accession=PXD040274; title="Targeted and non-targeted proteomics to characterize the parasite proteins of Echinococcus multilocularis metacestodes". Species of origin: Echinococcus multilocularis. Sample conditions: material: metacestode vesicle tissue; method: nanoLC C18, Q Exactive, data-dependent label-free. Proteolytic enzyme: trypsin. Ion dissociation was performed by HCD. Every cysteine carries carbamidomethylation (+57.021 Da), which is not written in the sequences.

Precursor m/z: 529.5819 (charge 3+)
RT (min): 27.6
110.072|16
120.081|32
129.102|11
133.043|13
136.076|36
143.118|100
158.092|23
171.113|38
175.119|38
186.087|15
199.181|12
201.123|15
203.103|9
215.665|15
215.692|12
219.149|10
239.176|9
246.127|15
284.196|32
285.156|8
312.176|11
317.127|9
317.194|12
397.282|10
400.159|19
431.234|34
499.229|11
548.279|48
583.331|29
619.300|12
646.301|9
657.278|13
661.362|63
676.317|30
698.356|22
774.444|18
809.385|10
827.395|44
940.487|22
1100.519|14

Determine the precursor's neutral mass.
1585.724 Da, i.e. (m/z − 1.00728) × 3.

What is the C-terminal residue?
R = arginine.

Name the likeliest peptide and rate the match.
GINAMCLEDGTIHR
Estimated probability: 90%

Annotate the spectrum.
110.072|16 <Imm-H>
120.081|32 <none>
129.102|11 <none>
133.043|13 <Imm-C(cam)>
136.076|36 <none>
143.118|100 <a2>
158.092|23 <y1-NH3>
171.113|38 <b2>
175.119|38 <y1>
186.087|15 <internal NA>
199.181|12 <none>
201.123|15 <none>
203.103|9 <none>
215.665|15 <none>
215.692|12 <none>
219.149|10 <none>
239.176|9 <none>
246.127|15 <none>
284.196|32 <none>
285.156|8 <b3>
312.176|11 <y2>
317.127|9 <internal NAM>
317.194|12 <none>
397.282|10 <none>
400.159|19 <none>
431.234|34 <none>
499.229|11 <none>
548.279|48 <none>
583.331|29 <y5>
619.300|12 <none>
646.301|9 <none>
657.278|13 <none>
661.362|63 <none>
676.317|30 <none>
698.356|22 <y6>
774.444|18 <none>
809.385|10 <y7-H2O>
827.395|44 <y7>
940.487|22 <y8>
1100.519|14 <y9>
Likely also present: VALIIGGTSAR [z=2] - 284.196 -> b3, 397.282 -> b4, 548.279 -> y6, 661.362 -> y7, 774.444 -> y8